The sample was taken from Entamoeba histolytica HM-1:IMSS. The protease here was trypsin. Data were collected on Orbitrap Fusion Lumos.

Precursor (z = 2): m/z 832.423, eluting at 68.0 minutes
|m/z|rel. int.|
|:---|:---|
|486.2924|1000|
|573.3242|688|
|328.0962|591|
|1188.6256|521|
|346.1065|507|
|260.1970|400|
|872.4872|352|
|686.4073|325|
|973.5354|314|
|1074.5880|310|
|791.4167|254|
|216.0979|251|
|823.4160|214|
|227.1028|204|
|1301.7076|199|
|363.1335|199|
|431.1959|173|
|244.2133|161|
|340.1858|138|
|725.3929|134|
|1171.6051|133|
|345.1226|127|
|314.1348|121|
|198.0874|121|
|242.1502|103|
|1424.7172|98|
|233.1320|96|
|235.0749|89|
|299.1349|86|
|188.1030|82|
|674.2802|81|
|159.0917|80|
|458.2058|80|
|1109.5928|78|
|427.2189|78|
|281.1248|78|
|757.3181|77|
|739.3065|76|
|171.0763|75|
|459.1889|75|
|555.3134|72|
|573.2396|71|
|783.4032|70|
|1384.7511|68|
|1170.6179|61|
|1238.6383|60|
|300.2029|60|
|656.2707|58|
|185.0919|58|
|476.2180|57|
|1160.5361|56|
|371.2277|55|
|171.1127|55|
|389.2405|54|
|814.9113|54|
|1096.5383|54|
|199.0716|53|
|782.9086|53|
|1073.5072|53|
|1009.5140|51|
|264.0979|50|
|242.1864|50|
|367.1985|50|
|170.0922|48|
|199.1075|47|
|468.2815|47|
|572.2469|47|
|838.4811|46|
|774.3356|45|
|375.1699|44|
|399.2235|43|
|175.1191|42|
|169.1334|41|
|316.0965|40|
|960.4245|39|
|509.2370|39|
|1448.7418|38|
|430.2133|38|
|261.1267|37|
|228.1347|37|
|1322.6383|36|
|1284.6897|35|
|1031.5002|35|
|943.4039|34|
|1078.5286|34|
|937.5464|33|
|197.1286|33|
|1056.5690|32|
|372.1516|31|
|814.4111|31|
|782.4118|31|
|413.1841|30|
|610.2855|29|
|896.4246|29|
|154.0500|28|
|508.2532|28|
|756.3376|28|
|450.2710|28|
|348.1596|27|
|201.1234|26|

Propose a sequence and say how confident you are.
{"QSM(+15.99)INTTWLSPELK": "99%"}

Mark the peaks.
159.0917 imm. W
185.0919 int. SP
188.1030 a2
198.0874 b2-H2O
199.0716 b2-NH3
199.1075 int. PE-CO
201.1234 int. LS
216.0979 b2
227.1028 int. PE
228.1347 int. IN
233.1320 int. M(+15.99)I-CO
235.0749 int. SM(+15.99)
242.1864 y2-H2O
260.1970 y2
261.1267 int. M(+15.99)I
299.1349 b3-CH4SO
314.1348 int. SPE
340.1858 int. PEL
345.1226 b3-H2O
346.1065 b3-NH3
348.1596 int. SM(+15.99)I
363.1335 b3
371.2277 y3-H2O
375.1699 int. M(+15.99)IN
389.2405 y3
427.2189 int. LSPE
458.2058 b4-H2O
459.1889 b4-NH3
468.2815 y4-H2O
476.2180 b4
486.2924 y4
555.3134 y5-H2O
572.2469 b5-H2O
573.2396 b5-NH3
573.3242 y5
674.2802 b6-NH3
686.4073 y6
823.4160 p-H2O(2+)
872.4872 y7
960.4245 b8-H2O
973.5354 y8
1056.5690 y9-H2O
1073.5072 b9-H2O
1074.5880 y9
1160.5361 b10-H2O
1170.6179 y10-H2O
1171.6051 y10-NH3
1188.6256 y10
1284.6897 y11-NH3
1301.7076 y11
1384.7511 y12-CH4SO
1448.7418 y12

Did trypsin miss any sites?
No site was missed.

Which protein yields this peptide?
WH2 domain-containing protein (EHI_016130, C4MAN6), residues 255 to 268.

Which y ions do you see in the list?
y2, y3, y4, y5, y6, y7, y8, y9, y10, y11 and y12.